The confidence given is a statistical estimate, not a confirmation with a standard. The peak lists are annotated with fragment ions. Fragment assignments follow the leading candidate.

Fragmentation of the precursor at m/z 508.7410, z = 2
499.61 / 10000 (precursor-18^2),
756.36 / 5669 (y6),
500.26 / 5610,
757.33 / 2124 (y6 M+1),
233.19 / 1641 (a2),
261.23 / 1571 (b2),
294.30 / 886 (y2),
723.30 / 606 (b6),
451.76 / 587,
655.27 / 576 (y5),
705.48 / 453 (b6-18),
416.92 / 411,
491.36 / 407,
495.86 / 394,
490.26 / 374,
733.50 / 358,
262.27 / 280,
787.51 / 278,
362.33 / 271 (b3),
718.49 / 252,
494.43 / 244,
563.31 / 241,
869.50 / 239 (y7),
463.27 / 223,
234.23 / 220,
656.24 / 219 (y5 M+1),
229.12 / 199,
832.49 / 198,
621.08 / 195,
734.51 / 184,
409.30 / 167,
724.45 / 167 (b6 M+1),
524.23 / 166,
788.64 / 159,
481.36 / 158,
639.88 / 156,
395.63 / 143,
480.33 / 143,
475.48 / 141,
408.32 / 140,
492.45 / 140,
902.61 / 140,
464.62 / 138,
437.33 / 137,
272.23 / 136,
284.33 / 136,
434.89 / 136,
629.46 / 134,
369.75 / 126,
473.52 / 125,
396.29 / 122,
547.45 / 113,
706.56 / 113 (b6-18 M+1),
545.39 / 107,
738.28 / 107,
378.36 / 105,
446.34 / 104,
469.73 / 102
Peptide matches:
1. FLTMDDFK: 98%
Elemental formula: C47H69N9O14S | Monoisotopic mass: 1015.4685 Da | Precursor error: -1.0 ppm | Matched intensity: 63% | Bond coverage: 4 of 7 | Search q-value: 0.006

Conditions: The study's record names Bathymodiolus thermophilus and Bathymodiolus azoricus. The proteins had been digested by trypsin. Expect fragment mass errors of up to 0.5 m/z.